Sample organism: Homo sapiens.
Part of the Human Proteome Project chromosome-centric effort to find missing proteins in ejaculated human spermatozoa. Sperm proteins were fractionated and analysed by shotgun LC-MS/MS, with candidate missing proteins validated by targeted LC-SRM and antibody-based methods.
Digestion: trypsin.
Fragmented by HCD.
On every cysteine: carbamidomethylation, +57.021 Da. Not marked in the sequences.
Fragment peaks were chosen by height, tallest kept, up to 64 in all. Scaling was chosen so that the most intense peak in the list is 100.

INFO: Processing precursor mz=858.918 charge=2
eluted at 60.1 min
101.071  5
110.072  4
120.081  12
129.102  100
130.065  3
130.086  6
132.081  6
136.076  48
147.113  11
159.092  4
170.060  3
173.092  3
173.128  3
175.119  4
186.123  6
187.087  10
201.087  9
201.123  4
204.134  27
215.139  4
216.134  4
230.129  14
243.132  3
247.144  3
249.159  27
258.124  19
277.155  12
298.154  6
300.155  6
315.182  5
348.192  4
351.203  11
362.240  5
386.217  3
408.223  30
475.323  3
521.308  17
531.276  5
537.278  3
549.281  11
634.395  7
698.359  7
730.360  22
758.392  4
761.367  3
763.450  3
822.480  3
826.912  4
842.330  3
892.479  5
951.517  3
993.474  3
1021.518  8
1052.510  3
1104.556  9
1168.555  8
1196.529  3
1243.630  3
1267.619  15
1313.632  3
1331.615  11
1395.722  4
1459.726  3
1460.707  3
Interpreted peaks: 147.113 (y1); 204.134 (y2); 351.203 (y3); 408.223 (y4); 521.308 (y5); 634.395 (y6); 892.479 (y8); 1021.518 (y9); 1168.555 (y10); 1331.615 (y11); 1459.726 (y12); 730.360 (y12^2); 258.124 (b2); 386.217 (b3); 549.281 (b4); 1196.529 (b9); 129.102 (y1-H2O); 130.086 (y1-NH3); 186.123 (y2-H2O); 1104.556 (y10-CH4SO); 1267.619 (y11-CH4SO); 1395.722 (y12-CH4SO); 698.359 (y12-CH4SO^2); 531.276 (b4-H2O); 761.367 (b6-CH4SO); 230.129 (a2); 215.139 (internal EI-CO); 243.132 (internal EI); 315.182 (internal WK); 120.081 (imm F); 136.076 (imm Y); 159.092 (imm W)
Assignment: AWKYM[Oxidation]EEEILGFGK - 0.99
Mods: oxidation on M5
Molecular formula: C80H117N17O23S
Explained intensity: 73%
Protein's organism: Homo sapiens
Residues the ladder does not order: A1-W2